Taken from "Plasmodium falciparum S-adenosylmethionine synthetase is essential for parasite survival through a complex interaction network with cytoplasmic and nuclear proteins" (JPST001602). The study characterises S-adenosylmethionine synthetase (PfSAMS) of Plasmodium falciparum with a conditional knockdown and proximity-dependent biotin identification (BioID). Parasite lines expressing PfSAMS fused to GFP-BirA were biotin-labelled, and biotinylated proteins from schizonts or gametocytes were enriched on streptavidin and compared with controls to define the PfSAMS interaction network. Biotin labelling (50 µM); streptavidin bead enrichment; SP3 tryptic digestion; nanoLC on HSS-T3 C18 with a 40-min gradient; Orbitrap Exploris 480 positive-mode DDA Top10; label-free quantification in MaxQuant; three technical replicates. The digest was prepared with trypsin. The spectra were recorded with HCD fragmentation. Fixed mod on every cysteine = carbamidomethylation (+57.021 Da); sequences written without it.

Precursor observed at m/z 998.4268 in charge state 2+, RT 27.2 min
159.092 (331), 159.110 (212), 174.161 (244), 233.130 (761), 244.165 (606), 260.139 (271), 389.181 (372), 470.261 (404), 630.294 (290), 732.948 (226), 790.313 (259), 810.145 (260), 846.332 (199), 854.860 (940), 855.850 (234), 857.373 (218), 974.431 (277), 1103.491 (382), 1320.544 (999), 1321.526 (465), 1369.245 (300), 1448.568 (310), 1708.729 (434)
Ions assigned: 244.165 [y2], 470.261 [y4], 630.294 [y5], 790.313 [y6], 974.431 [y8], 1103.491 [y9], 1320.544 [y11], 1708.729 [y14], 854.860 [y14(2+)], 846.332 [y14-NH3(2+)], 260.139 [a2], 389.181 [PYQ internal], 159.092 [imm(W)]
Rank 1: WTPYQGCEALCCPEPK - 99%
Intensity explained: 64%
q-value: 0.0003
Measured neutral mass: 1994.839 Da
Order not fixed by the main ion series: W1-T2, P3-Q5, G6-C7, A9-L10, P13-E14, P15-K16